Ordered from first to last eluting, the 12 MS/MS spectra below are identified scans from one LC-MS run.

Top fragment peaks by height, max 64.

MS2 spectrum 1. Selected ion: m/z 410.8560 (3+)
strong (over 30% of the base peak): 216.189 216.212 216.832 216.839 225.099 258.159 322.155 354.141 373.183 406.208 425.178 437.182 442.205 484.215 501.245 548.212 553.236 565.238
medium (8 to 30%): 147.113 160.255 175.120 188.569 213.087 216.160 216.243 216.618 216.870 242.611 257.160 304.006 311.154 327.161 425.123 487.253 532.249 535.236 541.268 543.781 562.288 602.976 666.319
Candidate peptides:
#1 SHEAQIQDM(+15.99)R, 99%
Monoisotopic mass: 1229.5459 Da | Taxon: Bos taurus
Ion assignments:
y1+: 175.12
y2+: 322.16
y3+: 437.18
y4+: 565.24
b2+: 225.10
b3+: 354.14
b4+: 425.18
b5+: 553.24
b6+: 666.32
y2-CH4SO+: 258.16
y3-CH4SO+: 373.18
y4-CH4SO+: 501.25
y4-NH3+: 548.21

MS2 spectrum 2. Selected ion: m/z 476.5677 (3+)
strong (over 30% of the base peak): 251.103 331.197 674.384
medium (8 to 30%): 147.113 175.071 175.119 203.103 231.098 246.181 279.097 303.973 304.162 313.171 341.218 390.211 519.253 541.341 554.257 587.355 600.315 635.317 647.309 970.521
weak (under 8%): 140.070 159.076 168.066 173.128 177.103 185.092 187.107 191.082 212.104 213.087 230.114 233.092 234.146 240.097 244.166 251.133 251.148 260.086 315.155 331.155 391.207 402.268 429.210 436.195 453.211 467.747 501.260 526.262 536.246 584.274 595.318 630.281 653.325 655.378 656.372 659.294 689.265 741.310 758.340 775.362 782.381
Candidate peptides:
#1 DSLHTVQQETNR, 99%
Monoisotopic mass: 1426.6801 Da | Taxon: Bos taurus
Ion assignments:
y1+: 175.12
y3+: 390.21
y4+: 519.25
y5+: 647.31
y6+: 775.36
b4+: 453.21
b5+: 554.26
b6+: 653.33
y5-NH3+: 630.28
y5-H2O++: 315.16
y6-NH3+: 758.34
y7-NH3++: 429.21
b5-H2O+: 536.25
b6-H2O+: 635.32
a2+: 175.07
a5+: 526.26

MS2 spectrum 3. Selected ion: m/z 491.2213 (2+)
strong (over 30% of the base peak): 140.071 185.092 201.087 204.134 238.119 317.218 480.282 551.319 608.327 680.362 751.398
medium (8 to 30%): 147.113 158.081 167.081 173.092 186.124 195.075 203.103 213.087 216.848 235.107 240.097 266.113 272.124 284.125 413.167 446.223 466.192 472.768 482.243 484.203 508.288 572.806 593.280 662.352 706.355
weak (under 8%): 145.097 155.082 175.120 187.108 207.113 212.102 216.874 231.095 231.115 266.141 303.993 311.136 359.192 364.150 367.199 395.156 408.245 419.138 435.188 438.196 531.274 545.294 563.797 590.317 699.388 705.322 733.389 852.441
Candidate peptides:
#1 EFC(+57.02)VSPDK, 90%
Monoisotopic mass: 980.4273 Da | Taxon: Bos taurus
Ion assignments:
y1+: 147.11
y3+: 359.19
y4+: 446.22
y5+: 545.29
y6+: 705.32
b3-H2O+: 419.14

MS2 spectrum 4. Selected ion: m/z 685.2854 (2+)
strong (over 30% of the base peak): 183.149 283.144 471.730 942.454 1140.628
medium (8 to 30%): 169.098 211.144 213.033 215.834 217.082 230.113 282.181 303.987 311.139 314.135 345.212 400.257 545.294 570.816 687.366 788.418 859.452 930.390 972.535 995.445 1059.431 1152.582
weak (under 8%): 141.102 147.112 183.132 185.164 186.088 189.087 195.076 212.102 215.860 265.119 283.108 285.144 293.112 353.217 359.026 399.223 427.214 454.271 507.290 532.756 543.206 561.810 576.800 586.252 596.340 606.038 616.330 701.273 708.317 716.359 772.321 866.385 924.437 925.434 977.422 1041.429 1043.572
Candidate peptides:
#1 FYEGTADEM(+15.99)YK, 90%
Monoisotopic mass: 1368.5544 Da | Taxon: Bos taurus
Ion assignments:
y1+: 147.11
y4+: 586.25
y5+: 701.27
y6+: 772.32
y8+: 930.39
y9+: 1059.43
b2+: 311.14
y6-CH4SO+: 708.32
y8-CH4SO+: 866.39
y9-H2O+: 1041.43
a2+: 283.14
Probably mixed in: TQPALATAAPATEK [z=2] - b2+ 230.11, y5+ 545.29, y6+ 616.33, y7+ 687.37, y8+ 788.42, y9+ 859.45, y10+ 972.54, y11+ 1043.57, y12+ 1140.63

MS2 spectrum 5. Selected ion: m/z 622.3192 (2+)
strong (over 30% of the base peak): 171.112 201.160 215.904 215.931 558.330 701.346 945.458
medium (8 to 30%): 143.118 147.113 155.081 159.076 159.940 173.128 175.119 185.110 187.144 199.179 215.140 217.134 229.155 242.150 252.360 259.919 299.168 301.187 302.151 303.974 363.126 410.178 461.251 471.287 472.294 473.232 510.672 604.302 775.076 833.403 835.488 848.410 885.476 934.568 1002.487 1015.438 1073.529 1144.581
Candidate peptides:
#1 VAAGPFPSTDGPK, 99%
Monoisotopic mass: 1242.6245 Da | Taxon: Bos taurus
Ion assignments:
y1+: 147.11
y3+: 301.19
y6+: 604.30
y7+: 701.35
y8+: 848.41
y9+: 945.46
y9++: 473.23
y10+: 1002.49
y11+: 1073.53
y12+: 1144.58
b2+: 171.11
b3+: 242.15
b4+: 299.17
a2+: 143.12
internal GPF: 302.15

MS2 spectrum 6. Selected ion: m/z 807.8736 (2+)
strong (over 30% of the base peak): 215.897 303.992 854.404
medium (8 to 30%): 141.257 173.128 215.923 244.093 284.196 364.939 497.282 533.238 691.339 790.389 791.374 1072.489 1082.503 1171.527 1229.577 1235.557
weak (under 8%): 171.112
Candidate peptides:
#1 AADQFDIYSSQQNK, 90%
Monoisotopic mass: 1613.7322 Da
Ion assignments:
y6+: 691.34
y7+: 854.40
y9+: 1082.50
y10+: 1229.58
b5+: 533.24

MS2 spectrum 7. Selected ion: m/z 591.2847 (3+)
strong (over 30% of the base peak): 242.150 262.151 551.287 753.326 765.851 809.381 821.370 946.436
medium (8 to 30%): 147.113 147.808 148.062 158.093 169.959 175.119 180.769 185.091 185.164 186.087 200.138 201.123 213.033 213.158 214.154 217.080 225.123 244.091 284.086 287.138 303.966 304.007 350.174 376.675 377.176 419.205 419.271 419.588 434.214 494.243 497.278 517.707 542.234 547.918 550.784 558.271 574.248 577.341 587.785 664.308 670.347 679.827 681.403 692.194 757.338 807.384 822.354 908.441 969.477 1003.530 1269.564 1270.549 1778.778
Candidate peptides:
#1 LQGDANNLHGFEVDSR, 90%
Monoisotopic mass: 1770.8285 Da | Taxon: Bos taurus
Ion assignments:
y1+: 175.12
y2+: 262.15
y3+: 377.18
y7+: 809.38
y8+: 946.44
y12++: 679.83
y14++: 765.85
b2+: 242.15
y1-NH3+: 158.09
y14-NH3++: 757.34
y15-NH3++: 821.37
b2-NH3+: 225.12
a2+: 214.15
internal QG: 186.09
internal GDA: 244.09

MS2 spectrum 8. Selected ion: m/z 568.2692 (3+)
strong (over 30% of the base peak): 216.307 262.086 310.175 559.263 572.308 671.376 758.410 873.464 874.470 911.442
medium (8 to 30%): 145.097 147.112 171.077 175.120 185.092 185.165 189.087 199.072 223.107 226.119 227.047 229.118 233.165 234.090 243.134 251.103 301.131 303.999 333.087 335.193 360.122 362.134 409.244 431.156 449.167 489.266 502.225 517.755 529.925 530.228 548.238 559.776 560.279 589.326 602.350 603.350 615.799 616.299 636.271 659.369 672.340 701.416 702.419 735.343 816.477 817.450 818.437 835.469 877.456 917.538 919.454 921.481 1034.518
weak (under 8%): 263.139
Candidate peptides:
#1 DPM(+15.99)LLSGTHVMEGSGR, 90%
Monoisotopic mass: 1701.7814 Da
Ion assignments:
y1+: 175.12
y6+: 636.27
y7+: 735.34
y11++: 559.26
y12++: 615.80
y13++: 672.34
y15+++: 529.93
b3+: 360.12
a2+: 185.09
y12++ isotope: 616.30

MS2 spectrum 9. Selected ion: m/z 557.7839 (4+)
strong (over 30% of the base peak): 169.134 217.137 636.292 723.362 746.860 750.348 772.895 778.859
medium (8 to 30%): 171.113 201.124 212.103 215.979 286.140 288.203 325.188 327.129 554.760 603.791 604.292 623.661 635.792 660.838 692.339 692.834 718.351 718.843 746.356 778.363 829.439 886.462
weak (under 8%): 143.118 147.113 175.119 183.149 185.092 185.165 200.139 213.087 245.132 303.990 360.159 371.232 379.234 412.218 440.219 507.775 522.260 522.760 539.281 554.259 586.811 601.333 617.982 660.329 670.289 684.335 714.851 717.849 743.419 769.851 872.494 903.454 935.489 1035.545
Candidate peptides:
#1 IMDPNIVGSEHYDVARGVQK, 99%
Monoisotopic mass: 2227.1056 Da
Ion assignments:
y1+: 147.11
y7++: 379.23
y8+: 872.49
y9+: 1035.55
y10++: 586.81
y13++: 723.36
y14++: 772.90
y15++: 829.44
y16++: 886.46
y17+++: 623.66
b2+: 245.13
b3+: 360.16
b6+: 684.34
y13-NH3++: 714.85
a2+: 217.14
internal DVA: 286.14
internal PNI: 325.19
internal DPN: 327.13

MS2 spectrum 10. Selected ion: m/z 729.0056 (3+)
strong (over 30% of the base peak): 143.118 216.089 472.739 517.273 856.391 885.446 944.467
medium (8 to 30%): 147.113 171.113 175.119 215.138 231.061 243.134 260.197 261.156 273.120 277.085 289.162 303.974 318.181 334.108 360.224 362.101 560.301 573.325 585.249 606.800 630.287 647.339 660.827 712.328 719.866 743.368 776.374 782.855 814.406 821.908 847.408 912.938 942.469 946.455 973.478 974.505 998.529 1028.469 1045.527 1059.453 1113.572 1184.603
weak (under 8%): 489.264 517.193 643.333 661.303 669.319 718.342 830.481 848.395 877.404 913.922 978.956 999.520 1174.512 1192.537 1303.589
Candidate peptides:
#1 GLFSSDSGIEM(+15.99)TPAESAEVNK, 99%
Monoisotopic mass: 2183.9892 Da | Taxon: Bos taurus
Ion assignments:
y1+: 147.11
y2+: 261.16
y3+: 360.22
y4+: 489.26
y5+: 560.30
y6+: 647.34
y7+: 776.37
y8+: 847.41
y9+: 944.47
y9++: 472.74
y10+: 1045.53
y11+: 1192.54
y12++: 661.30
b2+: 171.11
b3+: 318.18
y10-NH3+: 1028.47
y12-H2O+: 1303.59
a2+: 143.12
internal PAESAE: 585.25

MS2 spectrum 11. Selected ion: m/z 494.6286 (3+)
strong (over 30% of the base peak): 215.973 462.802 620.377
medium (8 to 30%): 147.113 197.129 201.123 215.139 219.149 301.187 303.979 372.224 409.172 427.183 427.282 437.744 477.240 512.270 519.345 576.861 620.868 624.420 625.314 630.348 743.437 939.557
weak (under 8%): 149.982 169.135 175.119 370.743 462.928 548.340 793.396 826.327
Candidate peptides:
#1 ELSDIALRIVAPGK, 99%
Monoisotopic mass: 1480.8613 Da | Taxon: Bos taurus
Ion assignments:
y1+: 147.11
y3+: 301.19
y4+: 372.22
y7++: 370.74
y8++: 427.28
y9++: 462.80
y10++: 519.35
y11++: 576.86
y12++: 620.38
b4-H2O+: 427.18
a2+: 215.14

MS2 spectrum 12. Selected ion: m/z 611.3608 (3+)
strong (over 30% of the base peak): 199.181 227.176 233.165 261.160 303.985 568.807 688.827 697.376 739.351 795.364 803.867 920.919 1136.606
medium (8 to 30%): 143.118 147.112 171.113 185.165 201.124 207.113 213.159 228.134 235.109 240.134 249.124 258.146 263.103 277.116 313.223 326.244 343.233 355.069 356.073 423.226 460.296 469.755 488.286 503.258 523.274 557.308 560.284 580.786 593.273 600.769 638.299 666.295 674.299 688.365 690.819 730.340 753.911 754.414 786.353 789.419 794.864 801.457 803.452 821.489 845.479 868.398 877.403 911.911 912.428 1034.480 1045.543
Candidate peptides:
#1 LLVISGIPTHLDEGIVR, 90%
Monoisotopic mass: 1831.0567 Da | Taxon: Bos taurus
Ion assignments:
y6+: 688.37
y8++: 469.76
y10+: 1136.61
y10++: 568.81
y13++: 697.38
y14++: 753.91
y15++: 803.45
b2+: 227.18
b3+: 326.24
a2+: 199.18
internal ISG-H2O: 240.13
internal ISG: 258.15
y14++ isotope: 754.41

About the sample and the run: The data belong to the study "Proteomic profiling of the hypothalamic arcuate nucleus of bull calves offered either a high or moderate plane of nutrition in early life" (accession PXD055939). This sample is of Bos taurus origin. Tissue homogenised with beads, protein extracted and digested with the PreOmics iST kit; peptides in 3% acetonitrile/0.1% formic acid analysed by label-free nanoLC-MS/MS on an M-Class UPLC coupled to a Q Exactive HF-X; MaxQuant/Andromeda search. Peptides were generated by digestion with trypsin. Frag. method: HCD.